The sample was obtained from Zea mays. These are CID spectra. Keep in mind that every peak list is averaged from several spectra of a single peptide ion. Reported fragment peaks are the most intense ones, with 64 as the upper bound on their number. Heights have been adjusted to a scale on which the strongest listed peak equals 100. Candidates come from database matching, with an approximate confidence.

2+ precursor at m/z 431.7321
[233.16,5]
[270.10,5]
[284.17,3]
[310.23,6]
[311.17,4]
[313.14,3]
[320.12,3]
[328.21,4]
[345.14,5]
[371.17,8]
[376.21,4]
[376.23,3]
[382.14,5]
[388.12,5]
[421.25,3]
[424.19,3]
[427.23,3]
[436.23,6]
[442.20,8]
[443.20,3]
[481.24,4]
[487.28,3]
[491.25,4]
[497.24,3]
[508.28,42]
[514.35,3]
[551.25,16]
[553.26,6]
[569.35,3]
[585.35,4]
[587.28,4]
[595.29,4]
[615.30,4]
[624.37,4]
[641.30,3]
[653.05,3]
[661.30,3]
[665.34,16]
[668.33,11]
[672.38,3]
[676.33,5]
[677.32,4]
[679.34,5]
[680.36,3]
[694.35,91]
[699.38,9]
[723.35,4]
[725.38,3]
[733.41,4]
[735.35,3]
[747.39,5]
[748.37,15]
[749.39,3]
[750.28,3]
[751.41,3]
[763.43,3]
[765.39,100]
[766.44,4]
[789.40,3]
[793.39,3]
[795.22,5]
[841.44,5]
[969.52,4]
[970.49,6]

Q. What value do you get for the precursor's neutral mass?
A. Result 861.450 Da; calc: (m/z − 1.00728) × 2.

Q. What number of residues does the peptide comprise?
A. Peptide length = 7 residues.

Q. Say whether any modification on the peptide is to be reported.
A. The answer is no.

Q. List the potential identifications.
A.
1. PAWSVFR (confident)

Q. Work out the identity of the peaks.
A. y3+ 421.25, y4+ 508.28, y5+ 694.35, y6+ 765.39, b4+ 442.20, y4-NH3+ 491.25, y6-NH3+ 748.37, b4-H2O+ 424.19, AWS internal 345.14, b4+ isotope 443.20

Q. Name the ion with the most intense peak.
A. The signal at m/z 765.39 corresponds to y6+, namely the last 6 residues (AWSVFR), charge 1+.

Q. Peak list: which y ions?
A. y3, y4, y5 and y6.

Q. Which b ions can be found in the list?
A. b4.

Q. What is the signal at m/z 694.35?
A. The identity of the m/z 694.35 peak is y5+: the last 5 residues (WSVFR), charge 1+.